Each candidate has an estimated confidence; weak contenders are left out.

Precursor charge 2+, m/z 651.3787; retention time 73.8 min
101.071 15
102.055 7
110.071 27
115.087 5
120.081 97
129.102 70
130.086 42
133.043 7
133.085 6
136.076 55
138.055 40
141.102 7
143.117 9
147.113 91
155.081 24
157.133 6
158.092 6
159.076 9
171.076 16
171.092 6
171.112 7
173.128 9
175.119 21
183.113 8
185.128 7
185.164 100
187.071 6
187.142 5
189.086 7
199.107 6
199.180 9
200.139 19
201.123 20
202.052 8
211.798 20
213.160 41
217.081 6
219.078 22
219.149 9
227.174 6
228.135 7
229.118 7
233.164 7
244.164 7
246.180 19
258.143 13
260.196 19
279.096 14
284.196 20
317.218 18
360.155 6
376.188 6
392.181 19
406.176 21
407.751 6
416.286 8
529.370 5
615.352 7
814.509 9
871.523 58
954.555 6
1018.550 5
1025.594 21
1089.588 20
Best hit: VIAM[Oxidation]GPTSIVGIK
Estimated probability: 99%
Precursor error: +0.3 ppm; Precursor neutral mass: 1300.743 Da; Order taken from the database: V1-I2, P6-S8
Marked peaks: 129.102 y1-H2O, 130.086 y1-NH3, 147.113 y1, 185.164 a2, 213.160 b2, 260.196 y2, 284.196 b3, 317.218 y3, 407.751 y8 2+, 416.286 y4, 529.370 y5, 814.509 y8, 871.523 y9, 954.555 y10-CH4SO, 1018.550 y10, 1025.594 y11-CH4SO, 1089.588 y11

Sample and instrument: Recorded for this sample: organism: human gut metagenome; material: feces. The proteins had been digested by trypsin. Instrument = Q Exactive HF.